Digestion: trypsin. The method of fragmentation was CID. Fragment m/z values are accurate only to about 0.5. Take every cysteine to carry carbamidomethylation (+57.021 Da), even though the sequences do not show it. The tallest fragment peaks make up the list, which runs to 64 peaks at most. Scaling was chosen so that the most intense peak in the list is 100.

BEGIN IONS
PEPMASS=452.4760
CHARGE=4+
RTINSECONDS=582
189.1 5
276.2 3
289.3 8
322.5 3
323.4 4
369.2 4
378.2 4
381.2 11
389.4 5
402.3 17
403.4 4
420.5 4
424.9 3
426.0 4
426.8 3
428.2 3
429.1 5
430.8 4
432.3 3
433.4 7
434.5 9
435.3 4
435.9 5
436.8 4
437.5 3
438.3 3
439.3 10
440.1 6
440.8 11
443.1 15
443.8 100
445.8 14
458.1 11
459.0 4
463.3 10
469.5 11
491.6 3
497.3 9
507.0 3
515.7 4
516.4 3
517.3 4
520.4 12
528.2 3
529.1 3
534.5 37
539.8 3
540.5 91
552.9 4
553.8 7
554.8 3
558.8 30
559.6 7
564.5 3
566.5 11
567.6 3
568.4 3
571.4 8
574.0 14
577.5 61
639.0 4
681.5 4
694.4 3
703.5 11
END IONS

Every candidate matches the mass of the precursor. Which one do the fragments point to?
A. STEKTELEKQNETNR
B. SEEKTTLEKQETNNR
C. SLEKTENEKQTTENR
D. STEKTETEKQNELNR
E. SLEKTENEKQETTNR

Candidate D, STEKTETEKQNELNR.

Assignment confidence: 0.99
Fragment ions: 540.5 = y13³⁺, 402.3 = y3, 469.5 = b12³⁺, 566.5 = y9²⁺, 703.5 = b12²⁺, 289.3 = y2, 189.1 = b2, 403.4 = y3 isotope